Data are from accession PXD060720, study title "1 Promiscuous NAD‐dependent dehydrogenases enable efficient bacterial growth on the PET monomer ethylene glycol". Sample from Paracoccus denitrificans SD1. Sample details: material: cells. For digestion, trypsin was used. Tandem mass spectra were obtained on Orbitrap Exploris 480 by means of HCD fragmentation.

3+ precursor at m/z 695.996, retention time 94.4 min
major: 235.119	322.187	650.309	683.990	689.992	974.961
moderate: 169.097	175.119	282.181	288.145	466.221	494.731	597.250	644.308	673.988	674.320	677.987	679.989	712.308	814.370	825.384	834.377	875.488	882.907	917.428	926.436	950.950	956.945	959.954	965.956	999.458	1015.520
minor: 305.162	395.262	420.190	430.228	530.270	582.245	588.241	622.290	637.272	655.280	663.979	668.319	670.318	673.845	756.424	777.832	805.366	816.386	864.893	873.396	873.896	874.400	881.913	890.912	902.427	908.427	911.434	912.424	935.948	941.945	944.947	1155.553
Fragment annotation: 175.12 -> y(1); 322.19 -> y(2); 655.28 -> y(5); 712.31 -> y(6); 825.38 -> y(7); 912.42 -> y(8); 999.46 -> y(9); 1155.55 -> y(11); 777.83 -> y(14) 2+; 834.38 -> y(15) 2+; 890.91 -> y(16) 2+; 926.44 -> y(17) 2+; 974.96 -> y(18) 2+; 650.31 -> y(18) 3+; 235.12 -> b(2); 466.22 -> b(8) 2+; 494.73 -> b(9) 2+; 882.91 -> b(17) 2+; 305.16 -> y(2)-NH3; 420.19 -> y(3)-NH3; 637.27 -> y(5)-H2O; 881.91 -> y(16)-H2O 2+; 917.43 -> y(17)-H2O 2+; 965.96 -> y(18)-H2O 2+; 288.15 -> b(3)-H2O; 622.29 -> b(12)-H2O 2+; 816.39 -> b(16)-H2O 2+; 873.90 -> b(17)-H2O 2+; 689.99 -> precursor-H2O 3+; 169.10 -> internal PA; 282.18 -> internal PAL; 395.26 -> internal PALL; 874.40 -> b(17)-H2O 2+ 13C
Rank 1: HPALLFVDGVSSIGSMDFR with a calcium ion in place of two protons (+37.947 Da) (unlocalised) (probable)
Protein match: L-aspartate--glyoxylate aminotransferase (bhcA, A1B8Z3)